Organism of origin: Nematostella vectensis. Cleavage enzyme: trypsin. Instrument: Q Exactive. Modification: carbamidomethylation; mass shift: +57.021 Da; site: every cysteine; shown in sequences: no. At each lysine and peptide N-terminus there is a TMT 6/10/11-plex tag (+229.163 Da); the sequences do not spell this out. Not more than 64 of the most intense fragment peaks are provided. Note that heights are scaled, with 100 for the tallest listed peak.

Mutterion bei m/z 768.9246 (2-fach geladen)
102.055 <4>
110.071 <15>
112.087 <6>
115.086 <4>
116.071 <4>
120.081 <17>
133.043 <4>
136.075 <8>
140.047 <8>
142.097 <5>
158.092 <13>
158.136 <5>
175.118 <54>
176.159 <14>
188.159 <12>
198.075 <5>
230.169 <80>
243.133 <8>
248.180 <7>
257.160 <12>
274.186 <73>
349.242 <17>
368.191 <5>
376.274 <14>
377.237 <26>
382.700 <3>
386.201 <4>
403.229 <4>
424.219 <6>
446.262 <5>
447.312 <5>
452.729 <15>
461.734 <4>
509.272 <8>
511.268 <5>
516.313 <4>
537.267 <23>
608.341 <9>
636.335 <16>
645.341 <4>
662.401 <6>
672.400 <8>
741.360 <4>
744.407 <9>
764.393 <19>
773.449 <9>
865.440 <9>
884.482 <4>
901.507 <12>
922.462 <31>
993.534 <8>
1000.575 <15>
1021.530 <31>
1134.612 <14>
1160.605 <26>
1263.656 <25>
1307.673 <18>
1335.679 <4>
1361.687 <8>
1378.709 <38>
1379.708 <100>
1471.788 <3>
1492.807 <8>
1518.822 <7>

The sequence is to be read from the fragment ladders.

The precursor is at m/z 768.9246, its charge is 2+, and its neutral mass is 1535.835 Da.

y series, C-terminal residue first, counted from water plus a proton (19.018):
y1 175.118: +156.100 = R
y2 274.186: +99.068 = V
y3 403.229: +129.043 = E
y4 516.313: +113.084 = L/I
y? 672.400: +156.087 = a gap that could be R, or G + V
y? 773.449: +101.049 = T
y? 901.507: +128.058 = Q
y? 1000.575: +99.068 = V
y? 1160.605: +160.030 = C(+57.02)
Delta (MH+ - last y): 376.24 = F with the terminal +229.16

b ions read from the N-terminal end; the starting point is a proton (1.007):
b1 377.237: +376.230 = F with the terminal +229.16
b2 537.267: +160.030 = C(+57.02)
b3 636.335: +99.068 = V
b4 764.393: +128.058 = Q
b5 865.440: +101.047 = T
b6 922.462: +57.022 = G
b7 1021.530: +99.068 = V
b8 1134.612: +113.082 = L/I
b9 1263.656: +129.044 = E
End of the b ladder to MH+ - H2O: 255.18 = a gap that could be R + V

The matching sequence is FCVQTGVLEVR, which has a calculated mass of 1535.833 Da. Note that the steps do not separate L from I.

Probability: 99%
Ions assigned:
ion	m/z
y1	175.118
y2	274.186
y3	403.229
y4	516.313
y6	672.400
y7	773.449
y8	901.507
y9	1000.575
y10	1160.605
b1	377.237
b2	537.267
b3	636.335
b4	764.393
b5	865.440
b6	922.462
b7	1021.530
b8	1134.612
b9	1263.656
y1-NH3	158.092
y2-NH3	257.160
y3-NH3	386.201
y8-NH3	884.482
a1	349.242
a2	509.272
a3	608.341
a7	993.534
internal-LE	243.133
Imm-E	102.055
Imm-R-NH3	112.087
Imm-F	120.081
Imm-C(cam)	133.043
cleaved tag	230.169